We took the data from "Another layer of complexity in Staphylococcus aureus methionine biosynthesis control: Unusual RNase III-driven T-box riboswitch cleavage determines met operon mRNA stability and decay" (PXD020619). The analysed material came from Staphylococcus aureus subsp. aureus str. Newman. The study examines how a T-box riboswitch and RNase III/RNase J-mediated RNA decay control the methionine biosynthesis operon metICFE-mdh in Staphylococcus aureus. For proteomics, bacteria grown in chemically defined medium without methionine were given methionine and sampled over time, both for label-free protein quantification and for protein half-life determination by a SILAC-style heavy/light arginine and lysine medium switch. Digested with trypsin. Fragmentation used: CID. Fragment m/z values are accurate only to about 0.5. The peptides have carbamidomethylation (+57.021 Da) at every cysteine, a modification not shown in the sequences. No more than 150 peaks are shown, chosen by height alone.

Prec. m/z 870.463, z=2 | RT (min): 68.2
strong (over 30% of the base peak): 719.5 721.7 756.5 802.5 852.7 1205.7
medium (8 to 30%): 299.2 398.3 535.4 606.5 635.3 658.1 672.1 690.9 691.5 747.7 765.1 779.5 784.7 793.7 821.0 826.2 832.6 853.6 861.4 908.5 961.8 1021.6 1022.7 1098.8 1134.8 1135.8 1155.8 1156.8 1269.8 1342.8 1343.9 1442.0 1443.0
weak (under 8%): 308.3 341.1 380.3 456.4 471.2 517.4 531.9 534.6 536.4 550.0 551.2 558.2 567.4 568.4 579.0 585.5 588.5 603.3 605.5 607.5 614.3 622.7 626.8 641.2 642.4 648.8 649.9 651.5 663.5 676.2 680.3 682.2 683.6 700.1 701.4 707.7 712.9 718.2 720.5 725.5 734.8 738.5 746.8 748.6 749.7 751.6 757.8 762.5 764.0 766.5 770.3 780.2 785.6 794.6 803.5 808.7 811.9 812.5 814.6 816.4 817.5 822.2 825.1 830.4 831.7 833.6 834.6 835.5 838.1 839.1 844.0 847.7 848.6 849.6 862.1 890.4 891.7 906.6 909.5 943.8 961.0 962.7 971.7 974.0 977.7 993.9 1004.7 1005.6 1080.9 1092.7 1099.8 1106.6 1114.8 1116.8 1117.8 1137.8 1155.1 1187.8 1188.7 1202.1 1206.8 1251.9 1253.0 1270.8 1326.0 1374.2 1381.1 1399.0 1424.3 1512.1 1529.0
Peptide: VELENGHEILAHVSGK[Label:13C(6)15N(2)] (confident)
Bond coverage: 14 of 15 | Species: Staphylococcus aureus | Order not fixed by the main ion series: L3-E4
What each peak is: y14²⁺ (756.5), y7 (719.5), b13²⁺ (721.7), b11 (1205.7), b9 (1021.6), b13 (1442.0), b15²⁺ (793.7), y9 (961.8), b10 (1134.8), y6 (606.5), b8 (908.5), y11 (1155.8), b12²⁺ (672.1), y5 (535.4), y8 (832.6), y12²⁺ (635.3), b14²⁺ (765.1), b12 (1342.8), p-H2O²⁺ (861.4), y10 (1098.8), y3 (299.2), b7 (779.5), y12 (1269.8), b13 13C (1443.0), y15²⁺ (821.0), y11 13C (1156.8), y4 (398.3), b10 13C (1135.8), b9 13C (1022.7), b12 13C (1343.9), y8 13C (833.6), b11 13C (1206.8), y12 13C (1270.8), y6 13C (607.5), b8 13C (909.5), y10 13C (1099.8), y11-H2O (1137.8), y7 13C (720.5), a7 (751.6), b11-NH3 (1188.7), y8-H2O (814.6), y6-H2O (588.5), y9 13C (962.7), y5 13C (536.4), b7-NH3 (762.5), b5-NH3 (568.4), y4-H2O (380.3), b5-H2O (567.4), b6 (642.4)